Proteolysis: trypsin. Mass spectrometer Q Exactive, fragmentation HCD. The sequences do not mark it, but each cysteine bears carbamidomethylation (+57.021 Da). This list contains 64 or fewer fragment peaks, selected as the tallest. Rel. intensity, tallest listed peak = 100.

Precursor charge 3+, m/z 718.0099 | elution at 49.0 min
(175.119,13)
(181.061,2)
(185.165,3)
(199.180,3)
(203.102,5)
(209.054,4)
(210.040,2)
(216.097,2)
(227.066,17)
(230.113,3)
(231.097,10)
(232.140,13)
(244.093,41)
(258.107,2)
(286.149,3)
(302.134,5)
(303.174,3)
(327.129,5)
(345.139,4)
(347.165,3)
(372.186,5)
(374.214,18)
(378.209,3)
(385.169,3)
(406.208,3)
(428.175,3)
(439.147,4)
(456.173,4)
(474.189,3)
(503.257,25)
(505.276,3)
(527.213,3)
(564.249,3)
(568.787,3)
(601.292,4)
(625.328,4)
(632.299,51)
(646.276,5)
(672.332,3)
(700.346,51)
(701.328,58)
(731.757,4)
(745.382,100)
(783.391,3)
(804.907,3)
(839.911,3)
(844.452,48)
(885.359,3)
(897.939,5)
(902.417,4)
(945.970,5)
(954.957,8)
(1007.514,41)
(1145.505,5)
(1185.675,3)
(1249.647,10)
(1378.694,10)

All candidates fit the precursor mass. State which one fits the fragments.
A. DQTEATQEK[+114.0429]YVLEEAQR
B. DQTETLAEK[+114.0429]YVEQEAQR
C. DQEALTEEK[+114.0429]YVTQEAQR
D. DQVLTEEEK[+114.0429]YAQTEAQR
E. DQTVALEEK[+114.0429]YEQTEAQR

Candidate A: DQTEATQEK[+114.0429]YVLEEAQR. Matching b and y ions: 15 for A, 9 for B, 6 for C, 6 for D and 7 for E.

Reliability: almost certain
Peaks accounted for: y1+ +R = 175.119, y2+ +Q = 303.174, y3+ +A = 374.214, y4+ +E = 503.257, y5+ +E = 632.299, y6+ +L = 745.382, y7+ +V = 844.452, y8+ +Y = 1007.514, y9+ +K[+114.0429] = 1249.647, y9++ = 625.328, y10+ +E = 1378.694, y15++ = 954.957, b2+ +DQ = 244.093, b3+ +T = 345.139, b9+ = 1145.505, y2-NH3+ = 286.149, y15-H2O++ = 945.970, b2-NH3+ = 227.066, b3-H2O+ = 327.129, b4-H2O+ = 456.173, b5-H2O+ = 527.213, b8-H2O+ = 885.359, b9-H2O++ = 564.249, a2+ = 216.097, int(TE-CO) = 203.102, int(QT) = 230.113, int(TE) = 231.097, int(QE) = 258.107, int(TEA) = 302.134, int(EK[+114.0429]) = 372.186, int(K[+114.0429]Y) = 406.208, int(K[+114.0429]YV) = 505.276, int(TQEK[+114.0429]) = 601.292